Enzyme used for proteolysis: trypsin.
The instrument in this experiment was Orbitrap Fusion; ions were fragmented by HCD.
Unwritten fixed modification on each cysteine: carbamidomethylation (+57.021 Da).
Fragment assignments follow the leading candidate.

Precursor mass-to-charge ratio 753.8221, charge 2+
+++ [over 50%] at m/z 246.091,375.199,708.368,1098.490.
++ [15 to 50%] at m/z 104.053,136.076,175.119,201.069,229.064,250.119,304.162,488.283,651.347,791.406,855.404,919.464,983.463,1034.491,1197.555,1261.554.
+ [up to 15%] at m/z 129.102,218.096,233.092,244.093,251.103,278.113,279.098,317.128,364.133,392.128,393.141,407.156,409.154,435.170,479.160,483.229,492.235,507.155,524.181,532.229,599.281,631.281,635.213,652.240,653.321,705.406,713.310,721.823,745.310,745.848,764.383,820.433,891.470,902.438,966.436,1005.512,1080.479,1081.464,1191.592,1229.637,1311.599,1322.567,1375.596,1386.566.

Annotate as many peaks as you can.
- 104.053: immonium M
- 136.076: immonium Y
- 175.119: y1
- 218.096: a2
- 229.064: b2-NH3
- 244.093: internal DQ
- 246.091: b2
- 250.119: internal NY-CO
- 251.103: internal YD-CO
- 278.113: internal NY
- 279.098: internal YD
- 304.162: y2
- 375.199: y3
- 392.128: b3-NH3
- 393.141: internal NYD
- 407.156: internal YDQ
- 409.154: b3
- 483.229: y8-H2O^2+
- 488.283: y4
- 492.235: y8^2+
- 507.155: b4-NH3
- 524.181: b4
- 599.281: y10-CH4SO^2+
- 631.281: y10^2+
- 635.213: b5-NH3
- 651.347: y5
- 652.240: b5
- 708.368: y6
- 721.823: p-CH4SO^2+
- 745.310: p-NH3^2+
- 791.406: y7-CH4SO
- 855.404: y7
- 919.464: y8-CH4SO
- 966.436: y8-NH3
- 983.463: y8
- 1034.491: y9-CH4SO
- 1080.479: y9-H2O
- 1081.464: y9-NH3
- 1098.490: y9
- 1197.555: y10-CH4SO
- 1261.554: y10
- 1311.599: y11-CH4SO
- 1375.596: y11

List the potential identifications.
MNYDQM[Oxidation]GYLAER
Chance of being right: 99%
Likely interfering peptide: MANWNADFTGRPK, charge 2, m/z 754.36; its peaks: b3 317.128, y6 705.406, y7 820.433, y8 891.470, y9 1005.512, y10 1191.592